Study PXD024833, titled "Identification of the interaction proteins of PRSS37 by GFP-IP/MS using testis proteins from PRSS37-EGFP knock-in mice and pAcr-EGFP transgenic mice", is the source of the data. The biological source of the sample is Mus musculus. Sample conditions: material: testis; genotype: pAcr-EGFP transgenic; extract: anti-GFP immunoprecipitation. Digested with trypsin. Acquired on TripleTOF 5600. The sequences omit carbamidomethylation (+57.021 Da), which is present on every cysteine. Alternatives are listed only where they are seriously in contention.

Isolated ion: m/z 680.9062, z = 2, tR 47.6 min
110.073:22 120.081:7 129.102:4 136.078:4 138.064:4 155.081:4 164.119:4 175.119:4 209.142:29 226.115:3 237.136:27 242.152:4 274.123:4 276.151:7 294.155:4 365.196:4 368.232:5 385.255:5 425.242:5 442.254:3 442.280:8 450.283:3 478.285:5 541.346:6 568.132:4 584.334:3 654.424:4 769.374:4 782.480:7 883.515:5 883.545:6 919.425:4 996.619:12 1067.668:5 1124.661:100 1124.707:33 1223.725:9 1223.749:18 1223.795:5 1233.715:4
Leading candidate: HVGALTQLVGPLR
Probability correct: 0.99
Modifications: none
Formula: C61H105N19O16
Calculated monoisotopic mass: 1359.7987 Da
Precursor error: -0.6 ppm
Bonds covered: 11 of 12
Precursor neutral mass: 1359.798 Da
Order taken from the database: P11-L12
Peak annotations: 110.073: immonium H, 155.081: int. GP, 175.119: y1, 209.142: a2, 237.136: b2, 242.152: int. QL, 276.151: b3-H2O, 294.155: b3, 365.196: b4, 368.232: y3-NH3, 385.255: y3, 425.242: y4-NH3, 442.280: y4, 450.283: a5, 478.285: b5, 541.346: y5, 654.424: y6, 782.480: y7, 883.545: y8, 996.619: y9, 1067.668: y10, 1124.661: y11, 1223.749: y12